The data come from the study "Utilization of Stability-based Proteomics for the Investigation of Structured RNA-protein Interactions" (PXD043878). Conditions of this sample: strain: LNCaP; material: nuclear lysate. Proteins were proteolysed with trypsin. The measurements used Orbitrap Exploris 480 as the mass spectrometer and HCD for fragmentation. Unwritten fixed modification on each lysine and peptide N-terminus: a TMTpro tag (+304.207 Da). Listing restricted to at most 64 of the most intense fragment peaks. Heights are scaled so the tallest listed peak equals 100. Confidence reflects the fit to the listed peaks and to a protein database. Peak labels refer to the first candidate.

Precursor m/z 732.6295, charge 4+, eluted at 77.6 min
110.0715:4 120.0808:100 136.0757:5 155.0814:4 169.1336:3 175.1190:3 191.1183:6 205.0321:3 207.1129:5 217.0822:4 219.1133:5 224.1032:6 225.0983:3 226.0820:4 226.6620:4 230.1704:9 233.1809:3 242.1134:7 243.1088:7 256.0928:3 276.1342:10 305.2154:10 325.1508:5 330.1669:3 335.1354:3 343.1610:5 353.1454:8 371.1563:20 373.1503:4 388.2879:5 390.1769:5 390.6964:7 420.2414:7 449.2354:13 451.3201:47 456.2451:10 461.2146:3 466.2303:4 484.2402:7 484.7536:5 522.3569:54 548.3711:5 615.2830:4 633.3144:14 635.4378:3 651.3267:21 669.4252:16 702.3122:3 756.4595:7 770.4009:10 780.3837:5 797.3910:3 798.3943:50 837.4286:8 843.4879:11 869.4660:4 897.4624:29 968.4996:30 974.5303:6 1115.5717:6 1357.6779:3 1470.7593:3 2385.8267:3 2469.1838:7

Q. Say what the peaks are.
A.
451.32 y1
522.36 y2
669.43 y3
756.46 y4
843.49 y5
974.53 y6
420.24 b1
651.33 b4
798.39 b5
897.46 b6
968.50 b7
1115.57 b8
1357.68 b10
1470.76 b11
633.31 b4-H2O
780.38 b5-H2O
770.40 a5
869.47 a6
155.08 internal-PG
191.12 internal-AF-CO
217.08 internal-SE
219.11 internal-AF
224.10 internal-PGS-H2O
242.11 internal-PGS
243.11 internal-QN
276.13 internal-FQ
330.17 internal-SEL
371.16 internal-PGSE
390.18 internal-FQN
461.21 internal-AFQN
484.24 internal-PGSEL
615.28 internal-PGSELM
120.08 imm. F
305.22 cleaved tag

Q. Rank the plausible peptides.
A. DSGSFVAFQNIPGSELMSSFAK
Est. probability: 99%
Could also be: n/a

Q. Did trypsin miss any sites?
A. There are none.

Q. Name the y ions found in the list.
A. y1, y2, y3, y4, y5 and y6.

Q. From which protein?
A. Lamina-associated polypeptide 2, isoform alpha (TMPO, P42166), residues 441 to 462.

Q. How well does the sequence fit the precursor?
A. With a calculated m/z of 732.6331, the error comes to -4.9 ppm.